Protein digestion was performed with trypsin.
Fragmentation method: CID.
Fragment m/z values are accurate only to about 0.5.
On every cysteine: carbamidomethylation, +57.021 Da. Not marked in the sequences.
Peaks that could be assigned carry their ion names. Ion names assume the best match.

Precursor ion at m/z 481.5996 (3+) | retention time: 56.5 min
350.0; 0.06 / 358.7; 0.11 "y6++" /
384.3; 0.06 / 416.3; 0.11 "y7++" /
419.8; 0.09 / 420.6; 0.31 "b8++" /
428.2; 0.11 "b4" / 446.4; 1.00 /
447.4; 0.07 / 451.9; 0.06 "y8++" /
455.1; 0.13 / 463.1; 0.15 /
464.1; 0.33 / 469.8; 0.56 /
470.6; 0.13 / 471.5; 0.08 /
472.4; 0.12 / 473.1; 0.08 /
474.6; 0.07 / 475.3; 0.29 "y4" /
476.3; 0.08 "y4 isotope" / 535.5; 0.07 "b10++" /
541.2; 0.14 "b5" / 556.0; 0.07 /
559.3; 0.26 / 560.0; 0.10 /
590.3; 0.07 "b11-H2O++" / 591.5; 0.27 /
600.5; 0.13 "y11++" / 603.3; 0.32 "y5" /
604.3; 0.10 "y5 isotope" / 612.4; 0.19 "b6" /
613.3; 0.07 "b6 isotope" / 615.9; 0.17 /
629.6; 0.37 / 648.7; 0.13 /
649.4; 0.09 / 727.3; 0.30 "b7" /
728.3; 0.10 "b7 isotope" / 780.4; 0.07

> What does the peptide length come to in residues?
The peptide is 13 residues long.

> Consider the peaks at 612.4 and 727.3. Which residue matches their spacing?
Observed difference: 114.9. Matching residue: aspartate (D). Residue mass: 115.0.

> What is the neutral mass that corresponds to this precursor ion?
The m/z less the proton mass (1.00728), all multiplied by 3, is 1441.777 Da.

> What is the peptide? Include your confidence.
  NEAILADLQTQVK, probability 0.99

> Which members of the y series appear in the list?
y4, y5, y6, y7, y8 and y11.